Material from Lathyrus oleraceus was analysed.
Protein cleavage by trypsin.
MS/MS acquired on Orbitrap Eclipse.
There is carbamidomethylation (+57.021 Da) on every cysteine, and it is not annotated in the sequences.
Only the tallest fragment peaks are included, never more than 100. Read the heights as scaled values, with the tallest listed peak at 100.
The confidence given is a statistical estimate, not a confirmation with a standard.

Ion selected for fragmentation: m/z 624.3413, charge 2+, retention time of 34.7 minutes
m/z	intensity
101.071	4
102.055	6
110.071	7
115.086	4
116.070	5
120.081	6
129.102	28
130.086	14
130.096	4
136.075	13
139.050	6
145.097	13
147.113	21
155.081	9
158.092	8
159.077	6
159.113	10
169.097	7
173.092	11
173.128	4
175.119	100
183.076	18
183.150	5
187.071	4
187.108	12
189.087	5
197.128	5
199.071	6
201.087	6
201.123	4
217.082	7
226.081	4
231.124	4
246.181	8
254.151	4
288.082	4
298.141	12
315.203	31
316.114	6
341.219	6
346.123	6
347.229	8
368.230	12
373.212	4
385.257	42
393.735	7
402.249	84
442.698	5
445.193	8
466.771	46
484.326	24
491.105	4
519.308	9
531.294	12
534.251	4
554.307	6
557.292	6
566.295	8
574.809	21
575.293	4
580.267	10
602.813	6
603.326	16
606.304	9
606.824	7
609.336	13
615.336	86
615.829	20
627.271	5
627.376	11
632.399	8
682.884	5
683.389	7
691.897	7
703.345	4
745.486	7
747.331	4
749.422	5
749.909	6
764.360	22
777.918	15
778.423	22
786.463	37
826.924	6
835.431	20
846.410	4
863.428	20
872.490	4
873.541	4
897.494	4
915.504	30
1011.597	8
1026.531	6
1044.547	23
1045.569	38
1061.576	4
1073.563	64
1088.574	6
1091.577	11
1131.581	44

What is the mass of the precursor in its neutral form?
That works out to 1246.668 Da: (m/z − 1.00728) × 2.

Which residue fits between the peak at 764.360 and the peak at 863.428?
Gap: 99.068 | Match: valine (V) | Residue mass: 99.068

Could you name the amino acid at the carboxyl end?
Arginine, symbol R.

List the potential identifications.
VSEEYRVPLR [99%]

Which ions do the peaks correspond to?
{"Imm-E": 102.055, "Imm-Y": 136.075, "y1-NH3": 158.092, "a2": 159.113, "b2-H2O": 169.097, "y1": 175.119, "b2": 187.108, "SE-CO internal": 189.087, "VP internal": 197.128, "SE-H2O internal": 199.071, "SE internal": 217.082, "b3-H2O": 298.141, "SEE internal": 346.123, "y3-NH3": 368.230, "y3": 385.257, "y6-NH3²⁺": 393.735, "y6²⁺": 402.249, "b4": 445.193, "y7²⁺": 466.771, "y4": 484.326, "y8²⁺": 531.294, "y9-NH3²⁺": 566.295, "y9²⁺": 574.809, "prec-H2O²⁺": 615.336, "prec-NH3²⁺": 615.829, "b6-NH3": 747.331, "b6": 764.360, "y6-NH3": 786.463, "a7": 835.431, "b7": 863.428, "y7-NH3": 915.504, "y8-NH3": 1044.547, "a9": 1045.569, "y8": 1061.576, "b9": 1073.563, "y9-NH3": 1131.581}

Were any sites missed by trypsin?
The count is 1, after R6.

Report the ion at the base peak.
The peak at m/z 175.119 comes from y1, that is, the last residue (R), charge 1+.